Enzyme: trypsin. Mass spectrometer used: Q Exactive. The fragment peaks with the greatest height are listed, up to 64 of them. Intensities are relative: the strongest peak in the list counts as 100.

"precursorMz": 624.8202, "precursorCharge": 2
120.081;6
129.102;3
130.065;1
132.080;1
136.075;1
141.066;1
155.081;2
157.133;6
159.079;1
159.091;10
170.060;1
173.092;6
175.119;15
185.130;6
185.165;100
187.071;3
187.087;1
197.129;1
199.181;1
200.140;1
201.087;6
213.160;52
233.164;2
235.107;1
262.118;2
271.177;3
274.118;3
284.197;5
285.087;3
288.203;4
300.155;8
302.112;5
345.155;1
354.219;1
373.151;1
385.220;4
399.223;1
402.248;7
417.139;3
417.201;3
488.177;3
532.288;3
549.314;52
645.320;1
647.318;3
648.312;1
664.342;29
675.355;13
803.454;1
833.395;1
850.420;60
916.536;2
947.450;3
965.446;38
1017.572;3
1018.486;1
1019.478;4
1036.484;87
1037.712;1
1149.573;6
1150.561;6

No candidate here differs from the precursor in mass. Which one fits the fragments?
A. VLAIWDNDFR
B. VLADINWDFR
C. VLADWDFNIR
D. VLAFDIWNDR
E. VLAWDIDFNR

Which one? C, VLADWDFNIR.

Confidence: 0.99
Matched peaks:
F immonium 120.081
internal-LA-CO 157.133
internal-AD-CO 159.079
W immonium 159.091
y1 175.119
internal-LA 185.130
a2 185.165
internal-AD 187.071
b2 213.160
internal-FN 262.118
y2-NH3 271.177
internal-DW-CO 274.118
b3 284.197
y2 288.203
internal-LAD 300.155
internal-DW 302.112
internal-ADW 373.151
y3-NH3 385.220
b4 399.223
y3 402.248
internal-DWD 417.139
y6-NH3^2 417.201
internal-ADWD 488.177
y4-NH3 532.288
y4 549.314
y5-NH3 647.318
y5-NH3 M+1 648.312
y5 664.342
y6-NH3 833.395
y6 850.420
y7 965.446
y8 1036.484
y9 1149.573
y9 M+1 1150.561